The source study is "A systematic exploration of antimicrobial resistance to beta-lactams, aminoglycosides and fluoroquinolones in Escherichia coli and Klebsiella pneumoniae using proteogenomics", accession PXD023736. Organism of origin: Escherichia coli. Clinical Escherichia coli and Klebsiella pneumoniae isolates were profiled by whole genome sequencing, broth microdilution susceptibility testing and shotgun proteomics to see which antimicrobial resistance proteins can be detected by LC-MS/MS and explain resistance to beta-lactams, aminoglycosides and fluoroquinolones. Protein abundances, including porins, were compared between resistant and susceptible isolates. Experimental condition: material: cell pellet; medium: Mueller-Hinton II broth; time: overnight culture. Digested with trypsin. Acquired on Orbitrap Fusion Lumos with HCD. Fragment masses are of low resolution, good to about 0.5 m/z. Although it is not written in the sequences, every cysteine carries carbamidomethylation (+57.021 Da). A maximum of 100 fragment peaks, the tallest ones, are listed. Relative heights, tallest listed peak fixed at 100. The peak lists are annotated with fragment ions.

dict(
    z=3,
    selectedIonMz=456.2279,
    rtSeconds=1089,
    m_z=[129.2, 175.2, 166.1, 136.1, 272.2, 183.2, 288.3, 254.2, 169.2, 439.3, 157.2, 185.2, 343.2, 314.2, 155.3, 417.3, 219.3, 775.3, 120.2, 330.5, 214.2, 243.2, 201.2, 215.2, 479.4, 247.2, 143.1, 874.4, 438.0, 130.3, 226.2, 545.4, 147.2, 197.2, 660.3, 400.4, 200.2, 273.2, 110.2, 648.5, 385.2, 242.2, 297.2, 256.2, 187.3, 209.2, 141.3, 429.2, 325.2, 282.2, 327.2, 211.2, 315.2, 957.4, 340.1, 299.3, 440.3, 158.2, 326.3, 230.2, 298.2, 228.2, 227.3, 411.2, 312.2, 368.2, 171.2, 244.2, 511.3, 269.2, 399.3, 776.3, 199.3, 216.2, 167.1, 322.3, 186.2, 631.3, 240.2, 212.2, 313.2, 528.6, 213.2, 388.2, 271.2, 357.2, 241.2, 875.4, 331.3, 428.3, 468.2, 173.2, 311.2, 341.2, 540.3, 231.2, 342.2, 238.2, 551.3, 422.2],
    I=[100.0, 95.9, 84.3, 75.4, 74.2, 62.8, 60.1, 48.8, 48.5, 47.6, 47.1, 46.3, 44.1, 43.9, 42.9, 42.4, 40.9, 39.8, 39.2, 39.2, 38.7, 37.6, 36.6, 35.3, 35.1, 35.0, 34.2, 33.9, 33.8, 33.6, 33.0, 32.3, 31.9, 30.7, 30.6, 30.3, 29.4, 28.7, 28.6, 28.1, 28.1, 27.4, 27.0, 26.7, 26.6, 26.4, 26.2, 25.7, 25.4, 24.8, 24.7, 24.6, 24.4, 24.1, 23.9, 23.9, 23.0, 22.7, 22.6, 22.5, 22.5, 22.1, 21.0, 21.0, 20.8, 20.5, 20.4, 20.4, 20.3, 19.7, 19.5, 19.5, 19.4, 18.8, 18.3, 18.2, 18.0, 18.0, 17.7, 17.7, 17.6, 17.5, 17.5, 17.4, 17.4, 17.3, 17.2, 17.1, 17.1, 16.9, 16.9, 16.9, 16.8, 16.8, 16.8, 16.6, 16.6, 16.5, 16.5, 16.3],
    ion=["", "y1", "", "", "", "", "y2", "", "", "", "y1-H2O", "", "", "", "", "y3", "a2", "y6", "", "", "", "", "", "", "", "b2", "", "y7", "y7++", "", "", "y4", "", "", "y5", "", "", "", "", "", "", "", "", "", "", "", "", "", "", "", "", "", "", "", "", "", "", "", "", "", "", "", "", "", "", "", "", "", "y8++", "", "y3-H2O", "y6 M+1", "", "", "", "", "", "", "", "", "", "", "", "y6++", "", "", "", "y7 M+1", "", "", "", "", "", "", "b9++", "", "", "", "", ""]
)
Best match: VM[+15.9949]VM[+15.9949]VDDKELR
Confidence: confident
Alternative assignments: none
Modifications: oxidation on M2 and oxidation on M4; Mass error: -1.0 ppm; Bond coverage: 9 of 10; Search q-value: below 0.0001; From protein: Glycine--tRNA ligase beta subunit (glyS, P67031); Species: Escherichia coli; Measured neutral mass: 1365.662 Da; Order not shown by the fragments: V1-M2